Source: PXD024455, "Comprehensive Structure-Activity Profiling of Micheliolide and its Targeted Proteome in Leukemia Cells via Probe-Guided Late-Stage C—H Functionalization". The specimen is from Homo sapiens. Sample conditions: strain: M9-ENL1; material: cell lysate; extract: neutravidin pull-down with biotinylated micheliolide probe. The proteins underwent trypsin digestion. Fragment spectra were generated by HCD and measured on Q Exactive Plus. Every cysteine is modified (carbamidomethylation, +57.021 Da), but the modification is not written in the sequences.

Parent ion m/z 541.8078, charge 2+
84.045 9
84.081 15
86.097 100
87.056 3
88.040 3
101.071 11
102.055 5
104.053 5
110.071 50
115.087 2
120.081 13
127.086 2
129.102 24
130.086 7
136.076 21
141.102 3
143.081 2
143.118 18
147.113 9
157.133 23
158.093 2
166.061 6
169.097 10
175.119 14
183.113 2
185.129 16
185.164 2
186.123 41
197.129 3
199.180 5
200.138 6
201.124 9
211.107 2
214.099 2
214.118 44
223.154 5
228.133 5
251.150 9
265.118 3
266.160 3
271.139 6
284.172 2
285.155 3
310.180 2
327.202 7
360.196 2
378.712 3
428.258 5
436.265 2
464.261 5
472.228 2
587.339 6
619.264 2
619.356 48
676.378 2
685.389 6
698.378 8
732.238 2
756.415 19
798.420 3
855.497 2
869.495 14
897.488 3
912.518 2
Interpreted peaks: 86.097 = imm L/I | 87.056 = a1 | 110.071 = imm H | 120.081 = imm F | 158.093 = y1-NH3 | 175.119 = y1 | 183.113 = int. LS-H2O | 186.123 = a2 | 201.124 = int. LS | 214.118 = b2 | 223.154 = int. IH-CO | 251.150 = int. IH | 310.180 = y5^2 | 327.202 = b3 | 378.712 = y6^2 | 436.265 = a4 | 464.261 = b4 | 619.356 = y5 | 756.415 = y6 | 869.495 = y7
Call: NVIHPFLSR
Conf.: 0.90
Monoisotopic mass: 1081.6033 Da
Share of listed intensity explained: 59%
Backbone bonds with an ion: 4 of 8
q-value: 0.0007
Species: Homo sapiens
Measured neutral mass: 1081.601 Da